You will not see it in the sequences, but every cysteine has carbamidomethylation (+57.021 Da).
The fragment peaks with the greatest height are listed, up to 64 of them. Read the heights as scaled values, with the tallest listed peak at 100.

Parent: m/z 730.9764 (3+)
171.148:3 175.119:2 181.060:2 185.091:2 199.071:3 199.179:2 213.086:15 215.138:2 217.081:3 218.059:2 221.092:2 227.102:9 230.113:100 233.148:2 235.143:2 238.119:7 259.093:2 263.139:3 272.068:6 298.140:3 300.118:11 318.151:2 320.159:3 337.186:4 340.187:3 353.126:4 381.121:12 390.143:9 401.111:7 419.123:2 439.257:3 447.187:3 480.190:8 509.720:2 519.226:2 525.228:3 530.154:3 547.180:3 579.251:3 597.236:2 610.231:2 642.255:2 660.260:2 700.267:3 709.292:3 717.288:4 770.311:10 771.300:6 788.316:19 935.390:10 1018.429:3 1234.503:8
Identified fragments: 230.11 [y2]; 390.14 [y3]; 610.23 [y5]; 709.29 [y6]; 547.18 [b4]; 660.26 [b5]; 717.29 [b6]; 788.32 [b7]; 935.39 [b8]; 213.09 [y2-NH3]; 272.07 [b2-NH3]; 401.11 [b3-NH3]; 530.15 [b4-NH3]; 642.26 [b5-H2O]; 700.27 [b6-NH3]; 770.31 [b7-H2O]; 771.30 [b7-NH3]; 1018.43 [b9-H2O]; 1234.50 [b11-H2O]; 199.07 [internal-ES-H2O]; 217.08 [internal-ES]; 218.06 [internal-GC]; 221.09 [internal-YG]; 235.14 [internal-VY-CO]; 259.09 [internal-EE]; 263.14 [internal-VY]; 320.16 [internal-AFT]; 381.12 [internal-YGC]; 419.12 [internal-CEE]; 447.19 [internal-ESMV]; 480.19 [internal-VYGC]
What it could be:
1. QCEELGAFTESMVVYGCPN - 0.99
Modified residues: only the fixed ones; Calculated monoisotopic mass: 2189.9068 Da; Explained intensity: 78%; Bond coverage: 9 of 18; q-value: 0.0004

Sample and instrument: The protein sample was treated with trypsin for digestion. Instrument for these spectra: Q Exactive Plus.